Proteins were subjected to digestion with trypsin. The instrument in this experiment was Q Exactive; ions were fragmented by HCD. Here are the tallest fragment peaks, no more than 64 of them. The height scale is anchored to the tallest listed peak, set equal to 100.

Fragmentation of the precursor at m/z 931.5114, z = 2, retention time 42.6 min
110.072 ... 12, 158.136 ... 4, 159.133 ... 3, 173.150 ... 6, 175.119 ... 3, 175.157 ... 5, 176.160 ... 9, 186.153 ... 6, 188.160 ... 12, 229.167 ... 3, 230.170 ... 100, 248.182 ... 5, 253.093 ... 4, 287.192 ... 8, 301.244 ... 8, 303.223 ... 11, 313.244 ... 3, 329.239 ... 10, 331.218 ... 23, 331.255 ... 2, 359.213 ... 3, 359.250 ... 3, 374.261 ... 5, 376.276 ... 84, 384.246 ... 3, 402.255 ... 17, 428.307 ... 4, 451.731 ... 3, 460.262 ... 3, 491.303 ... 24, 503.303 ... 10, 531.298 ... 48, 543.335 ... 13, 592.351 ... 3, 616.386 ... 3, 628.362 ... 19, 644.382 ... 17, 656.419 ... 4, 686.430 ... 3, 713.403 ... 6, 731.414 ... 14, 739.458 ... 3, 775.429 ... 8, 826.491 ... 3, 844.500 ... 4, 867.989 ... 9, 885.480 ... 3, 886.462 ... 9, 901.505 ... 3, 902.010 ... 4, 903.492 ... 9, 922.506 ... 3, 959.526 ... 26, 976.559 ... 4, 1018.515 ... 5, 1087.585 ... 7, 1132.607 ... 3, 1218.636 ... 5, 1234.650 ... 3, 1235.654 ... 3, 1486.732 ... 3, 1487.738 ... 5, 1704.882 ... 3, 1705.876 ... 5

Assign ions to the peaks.
110.072 = immonium H; 230.170 = cleaved tag; 253.093 = HD internal; 303.223 = a1; 331.218 = b1; 359.250 = y1-NH3; 374.261 = a2; 376.276 = y1; 384.246 = b2-H2O; 402.255 = b2; 491.303 = y2; 503.303 = a3; 531.298 = b3; 616.386 = a4; 628.362 = y3; 644.382 = b4; 713.403 = b5-H2O; 731.414 = b5; 775.429 = y4; 826.491 = b6-H2O; 844.500 = b6; 885.480 = y5-H2O; 886.462 = y5-NH3; 903.492 = y5; 922.506 = precursor-H2O^2; 959.526 = b7; 1018.515 = y6; 1087.585 = b8; 1218.636 = y8; 1234.650 = b9; 1235.654 = b9 13C; 1486.732 = b11; 1487.738 = b11 13C

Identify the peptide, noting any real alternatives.
(tmt)-TAELSLDQFHDK(tmt) - 99%

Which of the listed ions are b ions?
b1, b2, b3, b4, b5, b6, b7, b8, b9 and b11.

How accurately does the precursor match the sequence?
Against the calculated m/z of 931.5066, the error is +5.1 ppm.